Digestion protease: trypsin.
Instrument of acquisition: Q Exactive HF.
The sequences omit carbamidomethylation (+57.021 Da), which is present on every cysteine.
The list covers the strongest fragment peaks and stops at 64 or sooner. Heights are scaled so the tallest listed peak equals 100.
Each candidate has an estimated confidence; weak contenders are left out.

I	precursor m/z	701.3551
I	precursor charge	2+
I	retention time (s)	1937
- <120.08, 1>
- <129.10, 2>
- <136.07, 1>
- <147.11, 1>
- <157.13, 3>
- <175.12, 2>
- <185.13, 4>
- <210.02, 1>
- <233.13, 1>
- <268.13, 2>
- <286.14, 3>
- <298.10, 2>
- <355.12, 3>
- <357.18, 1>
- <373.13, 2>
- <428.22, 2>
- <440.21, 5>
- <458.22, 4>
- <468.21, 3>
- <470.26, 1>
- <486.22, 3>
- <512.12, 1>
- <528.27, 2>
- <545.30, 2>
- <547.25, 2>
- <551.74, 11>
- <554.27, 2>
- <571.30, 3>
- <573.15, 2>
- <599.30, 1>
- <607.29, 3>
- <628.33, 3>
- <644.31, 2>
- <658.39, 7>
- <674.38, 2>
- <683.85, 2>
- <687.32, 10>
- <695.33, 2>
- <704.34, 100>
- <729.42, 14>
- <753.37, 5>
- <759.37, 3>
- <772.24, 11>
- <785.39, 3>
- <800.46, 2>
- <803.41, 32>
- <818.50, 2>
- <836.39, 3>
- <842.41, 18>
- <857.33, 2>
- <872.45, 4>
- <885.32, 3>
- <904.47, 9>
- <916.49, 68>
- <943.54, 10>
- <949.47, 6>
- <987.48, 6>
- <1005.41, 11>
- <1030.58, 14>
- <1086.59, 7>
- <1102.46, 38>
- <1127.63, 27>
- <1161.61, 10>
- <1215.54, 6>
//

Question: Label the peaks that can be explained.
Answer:
- imm(F), 120.08
- y1, 175.12
- internal DGI, 286.14
- b3-H2O, 298.10
- b4-H2O, 355.12
- internal ADGI, 357.18
- b4, 373.13
- a5, 458.22
- b5-H2O, 468.21
- b5, 486.22
- a6, 571.30
- b6, 599.30
- y6, 607.29
- y7-NH3, 687.32
- y7, 704.34
- y8, 803.41
- y9, 916.49
- y11, 1086.59

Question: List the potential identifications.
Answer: EADGILVPGGFGNR
Conf.: firm
Next best: nothing close
Probably co-isolated: EAAPSTLALLQER/2 at m/z 699.88, with y4 545.30, y5 658.39, y6 729.42, y9 1030.58, y10 1127.63